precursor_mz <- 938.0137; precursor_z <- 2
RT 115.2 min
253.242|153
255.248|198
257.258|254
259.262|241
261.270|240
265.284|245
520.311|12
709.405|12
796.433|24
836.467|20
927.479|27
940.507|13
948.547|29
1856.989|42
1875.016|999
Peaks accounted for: 520.31 b3, 709.41 y3, 796.43 y4, 927.48 y5, 948.55 b7, 1875.02 precursor
Plausible peptides:
1) (+304.21)-GASAMLIMSEEK(+304.21) | strong
Calculated monoisotopic mass: 1874.0139 Da; Bond coverage: 4 of 11; Neutral mass: 1874.013 Da; Peptide ends: one end was not made by the enzyme

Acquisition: Derived from Cricetulus griseus. Sample details: run type: fraction series; strain: CHO-K1 GS; material: cells; extract: tryptic peptides, high pH reversed-phase fraction; fraction: fraction 3. Digestion enzyme: trypsin. The instrument used was timsTOF Pro.